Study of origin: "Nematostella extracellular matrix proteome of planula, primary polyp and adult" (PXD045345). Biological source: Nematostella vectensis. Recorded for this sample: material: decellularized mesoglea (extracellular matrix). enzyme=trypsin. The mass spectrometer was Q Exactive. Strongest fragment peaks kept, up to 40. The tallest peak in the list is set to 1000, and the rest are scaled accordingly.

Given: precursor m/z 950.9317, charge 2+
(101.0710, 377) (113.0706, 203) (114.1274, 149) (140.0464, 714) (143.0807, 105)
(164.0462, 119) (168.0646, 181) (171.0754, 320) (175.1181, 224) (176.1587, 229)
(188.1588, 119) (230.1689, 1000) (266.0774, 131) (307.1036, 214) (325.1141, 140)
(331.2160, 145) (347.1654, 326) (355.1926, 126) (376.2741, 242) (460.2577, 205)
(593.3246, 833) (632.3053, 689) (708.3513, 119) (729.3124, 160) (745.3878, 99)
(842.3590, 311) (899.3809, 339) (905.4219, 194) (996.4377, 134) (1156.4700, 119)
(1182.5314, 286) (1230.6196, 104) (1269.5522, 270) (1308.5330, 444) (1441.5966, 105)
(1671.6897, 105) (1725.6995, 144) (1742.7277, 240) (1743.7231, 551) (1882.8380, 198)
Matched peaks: y1 (376.2741), y3 (593.3246), y4 (708.3513), y6 (996.4377), y7 (1156.4700), y8 (1269.5522), y10 (1441.5966), b1 (331.2160), b2 (460.2577), b4 (632.3053), b5 (745.3878), b6 (905.4219), b9 (1308.5330), imm Q (101.0710), intact tag (230.1689)
Sequence: (tmt)-TEGDLC(cam)C(cam)QDGC(cam)K(tmt)
Chance of being right: 0.99
PTMs: a TMT 6/10/11-plex tag on the N-terminus, carbamidomethylation on C6, carbamidomethylation on C7, carbamidomethylation on C11 and a TMT 6/10/11-plex tag on K12; Error: -2.2 ppm; Explained intensity: 46%; Bond coverage: 8 of 11; From protein: Uncharacterized protein (NEMVEDRAFT_v1g207973, A7S7G4); Position in protein: 1198-1209; Observed mass: 1899.849 Da; Stretches of unproven order: G3-D4, C7-Q8, G10-C11